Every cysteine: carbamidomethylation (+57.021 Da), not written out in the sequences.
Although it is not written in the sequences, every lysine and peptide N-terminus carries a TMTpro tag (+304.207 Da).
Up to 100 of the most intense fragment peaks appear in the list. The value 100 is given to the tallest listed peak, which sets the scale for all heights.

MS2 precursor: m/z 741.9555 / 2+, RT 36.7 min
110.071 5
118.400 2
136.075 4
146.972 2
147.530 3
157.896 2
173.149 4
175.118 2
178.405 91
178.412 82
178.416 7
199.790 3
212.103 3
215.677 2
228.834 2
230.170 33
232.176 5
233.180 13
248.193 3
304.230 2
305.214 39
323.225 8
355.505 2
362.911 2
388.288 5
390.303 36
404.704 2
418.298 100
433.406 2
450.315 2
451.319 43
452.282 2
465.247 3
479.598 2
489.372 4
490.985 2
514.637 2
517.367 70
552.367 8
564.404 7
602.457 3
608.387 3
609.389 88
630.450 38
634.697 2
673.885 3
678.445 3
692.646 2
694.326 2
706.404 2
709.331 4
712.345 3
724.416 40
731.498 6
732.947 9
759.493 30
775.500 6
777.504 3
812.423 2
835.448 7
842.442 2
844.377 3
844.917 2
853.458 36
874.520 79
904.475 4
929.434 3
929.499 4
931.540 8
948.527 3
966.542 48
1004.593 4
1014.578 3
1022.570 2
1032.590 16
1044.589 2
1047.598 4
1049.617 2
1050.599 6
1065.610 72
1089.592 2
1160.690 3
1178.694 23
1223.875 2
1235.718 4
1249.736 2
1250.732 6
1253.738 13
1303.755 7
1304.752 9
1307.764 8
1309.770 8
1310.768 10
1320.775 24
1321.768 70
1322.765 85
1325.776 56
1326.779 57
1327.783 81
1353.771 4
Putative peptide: IVLEDGTK (confidence 99%)
Molecular formula: C54[13C]14H117N11[15N]4O20 | Explained intensity: 48% | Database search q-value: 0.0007 | From protein: Carbamoyl-phosphate synthase [ammonia], mitochondrial (CPS1, P31327) | Measured neutral mass: 1481.896 Da | Order taken from the database: none
Fragment assignments: 418.298 b1, 609.389 y3, 874.520 b5, 1065.610 y7, 517.367 b2, 966.542 y6, 451.319 y1, 724.416 y4, 305.214 cleaved tag, 630.450 b3, 853.458 y5, 390.303 a1, 759.493 b4, 1032.590 b7, 732.947 p-H2O^2+, 552.367 y2, 931.540 b6, 835.448 y5-H2O, 731.498 a4, 489.372 a2, 1004.593 a7, 1047.598 y7-H2O, 602.457 a3, 1014.578 b7-H2O, 948.527 y6-H2O, 706.404 y4-H2O

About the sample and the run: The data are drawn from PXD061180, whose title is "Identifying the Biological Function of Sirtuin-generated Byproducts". This sample is of Homo sapiens origin. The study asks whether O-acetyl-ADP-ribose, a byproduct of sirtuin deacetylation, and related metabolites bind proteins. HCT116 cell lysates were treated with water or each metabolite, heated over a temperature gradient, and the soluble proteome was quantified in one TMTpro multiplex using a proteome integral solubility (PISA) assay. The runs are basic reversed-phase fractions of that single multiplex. Protein digestion was performed with trypsin. Measured on Orbitrap Fusion Lumos (HCD).